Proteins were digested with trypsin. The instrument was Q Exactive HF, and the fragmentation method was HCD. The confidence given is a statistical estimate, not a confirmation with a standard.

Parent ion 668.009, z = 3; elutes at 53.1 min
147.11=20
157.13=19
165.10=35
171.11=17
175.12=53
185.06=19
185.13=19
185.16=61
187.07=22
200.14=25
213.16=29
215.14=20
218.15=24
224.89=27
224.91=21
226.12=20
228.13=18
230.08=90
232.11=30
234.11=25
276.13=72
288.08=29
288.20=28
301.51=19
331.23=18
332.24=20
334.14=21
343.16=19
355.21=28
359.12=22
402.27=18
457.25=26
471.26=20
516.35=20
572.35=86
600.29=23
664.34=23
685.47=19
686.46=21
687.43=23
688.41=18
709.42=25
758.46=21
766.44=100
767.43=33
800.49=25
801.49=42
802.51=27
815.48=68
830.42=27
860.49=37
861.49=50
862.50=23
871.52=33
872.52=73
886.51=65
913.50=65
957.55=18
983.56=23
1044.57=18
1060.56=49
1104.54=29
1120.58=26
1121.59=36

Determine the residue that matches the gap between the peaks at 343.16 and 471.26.
Delta = 128.10; match: lysine (K) (residue mass 128.09).

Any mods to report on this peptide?
No.

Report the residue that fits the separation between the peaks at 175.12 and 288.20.
The gap amounts to 113.08; the matching residue is leucine or isoleucine (L/I) at residue mass 113.08.

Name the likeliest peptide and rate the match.
DNLKDGDALFFGHGLNIR
Confidence in the match: very strong

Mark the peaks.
{"y1": 175.12, "b2": 230.08, "DGD internal": 288.08, "y2": 288.20, "b3": 343.16, "y6++": 355.21, "DGDA internal": 359.12, "y8++": 457.25, "b4": 471.26, "y5": 572.35, "y6": 709.42, "y7": 766.44, "y15++": 830.42, "y8": 913.50, "y9": 1060.56}